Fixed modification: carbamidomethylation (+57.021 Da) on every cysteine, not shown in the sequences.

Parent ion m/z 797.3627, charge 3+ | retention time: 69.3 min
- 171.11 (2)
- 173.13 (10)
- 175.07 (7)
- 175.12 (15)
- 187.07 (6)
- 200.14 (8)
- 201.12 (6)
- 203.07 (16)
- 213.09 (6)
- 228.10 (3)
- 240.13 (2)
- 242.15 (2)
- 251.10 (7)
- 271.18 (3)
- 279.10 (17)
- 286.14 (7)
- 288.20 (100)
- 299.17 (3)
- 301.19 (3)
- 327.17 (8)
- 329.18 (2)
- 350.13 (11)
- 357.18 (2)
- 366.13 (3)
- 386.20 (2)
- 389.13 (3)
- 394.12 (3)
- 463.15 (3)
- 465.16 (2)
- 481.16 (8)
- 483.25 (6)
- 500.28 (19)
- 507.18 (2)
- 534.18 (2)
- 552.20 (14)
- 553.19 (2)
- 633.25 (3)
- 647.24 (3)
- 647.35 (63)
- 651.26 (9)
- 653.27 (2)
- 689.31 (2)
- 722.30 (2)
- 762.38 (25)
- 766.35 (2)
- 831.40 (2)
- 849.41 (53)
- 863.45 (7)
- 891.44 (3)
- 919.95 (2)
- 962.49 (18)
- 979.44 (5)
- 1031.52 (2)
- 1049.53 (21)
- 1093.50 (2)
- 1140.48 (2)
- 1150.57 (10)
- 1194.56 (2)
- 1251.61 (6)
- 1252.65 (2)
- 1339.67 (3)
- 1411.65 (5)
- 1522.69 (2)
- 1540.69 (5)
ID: SDYDAVAKECTTSLSDFPDIR, probability 99%
Modified residues: only the fixed ones
Theoretical neutral mass: 2389.0744 Da
Precursor error: -3.4 ppm
Intensity explained: 90%
Backbone bonds with an ion: 18 of 20
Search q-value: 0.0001
Source protein: Aminopeptidase (DPMN_193970, A0A9D3Y1E4)
Location: 23-43
Species: Dreissena polymorpha
Residues whose order the peaks leave open: S1-D2, P18-D19
What each peak is: 171.11 [internal-AV] | 173.13 [internal-SL-CO] | 175.07 [a2] | 175.12 [y1] | 187.07 [internal-DA] | 200.14 [internal-AK] | 201.12 [internal-SL] | 203.07 [b2] | 213.09 [internal-PD] | 242.15 [internal-AVA] | 251.10 [internal-DY-CO] | 271.18 [y2-NH3] | 279.10 [internal-DY] | 286.14 [internal-DAV] | 288.20 [y2] | 329.18 [internal-AKE] | 350.13 [internal-YDA] | 357.18 [internal-DAVA] | 366.13 [b3] | 386.20 [y3-NH3] | 394.12 [internal-DYD] | 463.15 [b4-H2O] | 465.16 [internal-DYDA] | 481.16 [b4] | 483.25 [y4-NH3] | 500.28 [y4] | 534.18 [b5-H2O] | 552.20 [b5] | 633.25 [b6-H2O] | 647.35 [y5] | 651.26 [b6] | 722.30 [b7] | 762.38 [y6] | 831.40 [y7-H2O] | 849.41 [y7] | 919.95 [y16++] | 962.49 [y8] | 979.44 [b9] | 1031.52 [y9-H2O] | 1049.53 [y9] | 1150.57 [y10] | 1251.61 [y11] | 1411.65 [y12] | 1522.69 [y13-H2O] | 1540.69 [y13]

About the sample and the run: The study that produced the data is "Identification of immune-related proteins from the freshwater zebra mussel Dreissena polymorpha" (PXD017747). The material is from Dreissena polymorpha. Digestion protease: trypsin. Instrument | Q Exactive HF.